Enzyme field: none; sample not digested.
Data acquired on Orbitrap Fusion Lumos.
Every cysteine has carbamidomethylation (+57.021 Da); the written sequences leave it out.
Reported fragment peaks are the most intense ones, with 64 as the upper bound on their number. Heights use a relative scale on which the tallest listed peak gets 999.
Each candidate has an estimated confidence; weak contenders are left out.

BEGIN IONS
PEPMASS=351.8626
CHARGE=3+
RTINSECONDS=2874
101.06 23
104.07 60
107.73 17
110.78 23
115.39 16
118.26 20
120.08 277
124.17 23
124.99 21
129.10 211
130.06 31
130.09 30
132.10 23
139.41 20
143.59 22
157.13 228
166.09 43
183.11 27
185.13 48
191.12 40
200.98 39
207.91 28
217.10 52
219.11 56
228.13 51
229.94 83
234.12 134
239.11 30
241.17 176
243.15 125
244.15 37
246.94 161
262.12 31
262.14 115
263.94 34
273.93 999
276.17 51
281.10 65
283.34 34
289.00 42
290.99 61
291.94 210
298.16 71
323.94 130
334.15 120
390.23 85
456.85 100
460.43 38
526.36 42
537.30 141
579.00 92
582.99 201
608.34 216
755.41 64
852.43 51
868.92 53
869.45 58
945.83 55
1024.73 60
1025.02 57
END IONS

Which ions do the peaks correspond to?
262.14 = y2, 390.23 = y3, 537.30 = y4, 608.34 = y5, 755.41 = y6, 869.45 = y7, 185.13 = b2, 129.10 = y1-H2O, 130.09 = y1-NH3, 852.43 = y7-NH3, 157.13 = a2, 120.08 = imm. F

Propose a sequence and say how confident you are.
1) ALNFAFKDK 99%

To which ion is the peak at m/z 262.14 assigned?
It is y2 at m/z 262.14: the last 2 residues (DK), charge 1+.

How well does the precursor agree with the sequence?
We calculate m/z 351.8624, so the error is +0.5 ppm.

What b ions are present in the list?
b2.

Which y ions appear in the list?
y2, y3, y4, y5, y6 and y7.